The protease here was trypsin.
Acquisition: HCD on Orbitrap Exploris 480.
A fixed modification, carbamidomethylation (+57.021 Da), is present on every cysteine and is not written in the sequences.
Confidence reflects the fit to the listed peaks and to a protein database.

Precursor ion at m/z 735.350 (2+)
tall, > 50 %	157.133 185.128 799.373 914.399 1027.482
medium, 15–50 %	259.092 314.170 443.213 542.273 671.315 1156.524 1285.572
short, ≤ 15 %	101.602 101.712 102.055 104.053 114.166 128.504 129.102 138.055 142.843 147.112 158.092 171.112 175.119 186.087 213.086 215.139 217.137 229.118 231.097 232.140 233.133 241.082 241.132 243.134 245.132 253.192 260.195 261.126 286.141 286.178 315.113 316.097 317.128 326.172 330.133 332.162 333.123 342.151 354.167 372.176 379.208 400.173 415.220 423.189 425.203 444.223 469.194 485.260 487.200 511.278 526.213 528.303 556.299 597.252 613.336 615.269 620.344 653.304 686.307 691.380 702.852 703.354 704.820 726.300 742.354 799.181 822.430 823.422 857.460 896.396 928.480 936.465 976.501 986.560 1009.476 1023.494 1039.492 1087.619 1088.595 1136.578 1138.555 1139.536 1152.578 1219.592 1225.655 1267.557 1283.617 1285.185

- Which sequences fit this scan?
  1. AIEELDGAEYFGR - confident

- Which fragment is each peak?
  102.06 imm. E, 157.13 a2, 158.09 y1-NH3, 175.12 y1, 185.13 b2, 215.14 IE-CO internal, 229.12 LD internal, 231.10 EE-CO internal, 232.14 y2, 241.08 EE-H2O internal, 243.13 IE internal, 259.09 EE internal, 286.14 LDG internal, 286.18 a3, 314.17 b3, 354.17 IEE-H2O internal, 372.18 IEE internal, 379.21 y3, 415.22 a4, 425.20 b4-H2O, 443.21 b4, 485.26 IEEL internal, 487.20 EELD internal, 528.30 a5, 542.27 y4, 556.30 b5, 742.35 y6, 896.40 y8-H2O, 914.40 y8, 1009.48 y9-H2O, 1027.48 y9, 1156.52 y10, 1267.56 y11-H2O, 1285.57 y11
Probable co-eluting peptide: NAM[+15.9949]LSNMACSLIK/2 at m/z 734.85, with 147.11 y1, 186.09 b2, 260.20 y2, 333.12 b3, 620.34 y5, 691.38 y6, 936.47 y8, 1023.49 y9, 1136.58 y10, 1283.62 y11